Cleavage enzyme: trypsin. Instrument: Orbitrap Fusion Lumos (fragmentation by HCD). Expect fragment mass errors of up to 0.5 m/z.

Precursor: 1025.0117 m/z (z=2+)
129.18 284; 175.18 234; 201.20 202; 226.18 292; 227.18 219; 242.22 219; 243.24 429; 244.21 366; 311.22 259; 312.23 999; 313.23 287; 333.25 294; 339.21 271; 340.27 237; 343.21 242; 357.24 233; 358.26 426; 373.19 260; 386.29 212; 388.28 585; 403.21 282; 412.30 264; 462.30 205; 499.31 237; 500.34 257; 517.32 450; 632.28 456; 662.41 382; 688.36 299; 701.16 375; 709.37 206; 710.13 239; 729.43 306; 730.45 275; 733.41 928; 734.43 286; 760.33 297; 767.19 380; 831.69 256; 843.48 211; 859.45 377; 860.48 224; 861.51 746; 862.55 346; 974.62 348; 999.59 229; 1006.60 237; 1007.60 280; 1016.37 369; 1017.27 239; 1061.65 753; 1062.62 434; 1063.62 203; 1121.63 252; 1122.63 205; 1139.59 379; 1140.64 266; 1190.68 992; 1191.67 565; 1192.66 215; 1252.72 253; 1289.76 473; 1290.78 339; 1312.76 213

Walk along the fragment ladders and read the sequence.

In neutral form, the 2+ precursor at m/z 1025.0117 has a mass of 2048.009 Da.

In the y series, reading runs from the C-terminus and begins at water plus a proton (19.018):
y1 175.18: +156.16 = R
y3 333.25: +158.07 = possibly A + S, or G + T (order not shown)
y4 462.30: +129.05 = E
y6 662.41: +200.11 = possibly A + E, or L/I + S, or T + V (order not shown)
y7 733.41: +71.00 = A
y8 861.51: +128.10 = K/Q
y9 974.62: +113.11 = L/I
y10 1061.65: +87.03 = S
y11 1190.68: +129.03 = E
y12 1289.76: +99.08 = V
End of the y ladder to MH+: 759.26 = a stretch that the mass alone does not identify

b series, reading in from the N-terminus, initial value a proton (1.007):
b 388.28: +387.27 = a stretch that the mass alone does not identify
b 517.32: +129.04 = E
b 632.28: +114.96 = D
b 760.33: +128.05 = K/Q
b 859.45: +99.12 = V

Combined: [gap 387.27]ED(K/Q)VESL(K/Q)A[gap 200.11]E[gap 158.07]R. These steps give only the mass of each gap. I and L are not distinguished.

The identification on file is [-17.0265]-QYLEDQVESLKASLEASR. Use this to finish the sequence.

Gap 387.27 -> [-17.0265]-QYL (387.179)
Gap 200.11 -> SL (200.116)
Gap 158.07 -> AS (158.069)
Peptide mass: 2048.006 Da (calculated).

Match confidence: high, 99%
Fragment ions: y1 at 175.18; y3 at 333.25; b3 at 388.28; y4 at 462.30; b4-H2O at 499.31; b4-NH3 at 500.34; b4 at 517.32; b5 at 632.28; y6 at 662.41; y13^2 at 709.37; y7 at 733.41; y7 M+1 at 734.43; b6 at 760.33; y14^2 at 767.19; y15^2 at 831.69; y8-H2O at 843.48; b7 at 859.45; b7 M+1 at 860.48; y8 at 861.51; y8 M+1 at 862.55; y9 at 974.62; precursor-H2O^2 at 1016.37; y10 at 1061.65; y10 M+1 at 1062.62; y11 at 1190.68; y11 M+1 at 1191.67; y12 at 1289.76; y12 M+1 at 1290.78